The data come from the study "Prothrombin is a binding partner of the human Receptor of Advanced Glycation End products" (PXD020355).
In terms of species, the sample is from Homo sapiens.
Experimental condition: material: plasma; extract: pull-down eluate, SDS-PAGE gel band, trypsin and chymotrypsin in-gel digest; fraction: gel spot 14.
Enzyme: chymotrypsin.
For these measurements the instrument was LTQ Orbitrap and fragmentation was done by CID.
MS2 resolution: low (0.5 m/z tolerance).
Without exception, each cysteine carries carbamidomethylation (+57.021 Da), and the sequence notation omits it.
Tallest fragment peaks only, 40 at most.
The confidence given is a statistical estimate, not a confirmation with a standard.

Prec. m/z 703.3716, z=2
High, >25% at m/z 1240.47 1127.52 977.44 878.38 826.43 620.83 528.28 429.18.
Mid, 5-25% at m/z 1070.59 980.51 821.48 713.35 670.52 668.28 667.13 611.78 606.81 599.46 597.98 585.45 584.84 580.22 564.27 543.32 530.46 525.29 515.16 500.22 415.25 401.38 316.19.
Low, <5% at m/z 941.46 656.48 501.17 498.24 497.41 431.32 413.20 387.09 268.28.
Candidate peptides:
1) FLPAVGIQDEGIF (prob. 0.99)
Modifications: none; Elemental formula: C67H100N14O19; Monoisotopic mass: 1404.7289 Da; Precursor mass error: -0.2 ppm; Matched intensity: 67%; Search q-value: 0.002; Taxon: Homo sapiens; Neutral mass: 1404.729 Da; Residues whose order the peaks leave open: F1-A4, I7-Q8
Annotated peaks:
429.18 → b4
500.22 → a5
528.28 → b5
580.22 → y5
585.45 → b6
821.48 → y7
826.43 → b8
878.38 → y8
941.46 → b9
977.44 → y9
1070.59 → b10
1127.52 → b11
1240.47 → b12